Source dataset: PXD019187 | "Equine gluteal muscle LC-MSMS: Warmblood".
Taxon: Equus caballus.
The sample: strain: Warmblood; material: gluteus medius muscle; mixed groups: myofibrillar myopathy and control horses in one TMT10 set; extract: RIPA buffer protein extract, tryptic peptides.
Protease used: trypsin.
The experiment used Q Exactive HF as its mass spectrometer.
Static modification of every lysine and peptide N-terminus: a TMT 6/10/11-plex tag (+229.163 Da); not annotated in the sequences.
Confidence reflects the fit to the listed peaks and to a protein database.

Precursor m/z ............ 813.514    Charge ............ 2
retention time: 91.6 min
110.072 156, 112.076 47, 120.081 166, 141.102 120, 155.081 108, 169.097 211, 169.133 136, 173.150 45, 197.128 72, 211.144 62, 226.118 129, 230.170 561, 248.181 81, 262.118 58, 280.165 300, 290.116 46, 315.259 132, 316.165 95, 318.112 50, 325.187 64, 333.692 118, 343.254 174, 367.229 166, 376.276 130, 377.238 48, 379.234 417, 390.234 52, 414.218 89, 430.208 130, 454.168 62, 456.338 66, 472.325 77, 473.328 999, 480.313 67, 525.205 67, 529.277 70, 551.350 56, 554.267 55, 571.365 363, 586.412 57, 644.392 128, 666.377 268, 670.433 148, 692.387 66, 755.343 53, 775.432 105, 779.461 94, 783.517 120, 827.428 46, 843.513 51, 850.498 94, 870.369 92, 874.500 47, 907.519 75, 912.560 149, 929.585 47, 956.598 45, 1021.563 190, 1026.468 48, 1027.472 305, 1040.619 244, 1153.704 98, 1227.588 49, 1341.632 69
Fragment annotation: 230.170 (tag ion), 315.259 (a1), 343.254 (b1), 376.276 (y1), 456.338 (b2), 473.328 (y2), 571.365 (b3), 586.412 (y3), 670.433 (b4), 783.517 (b5), 843.513 (y5), 912.560 (b6), 956.598 (y6), 1040.619 (b7), 1153.704 (b8)
What it could be:
- ILDVLEQIPK: 99%
Modifications: only the fixed ones; Elemental formula: C70[13C]8H134N14[15N]2O20; Monoisotopic mass: 1625.0169 Da; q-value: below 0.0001; Organism: Equus caballus; Precursor neutral mass: 1625.013 Da; Residues whose order the peaks leave open: none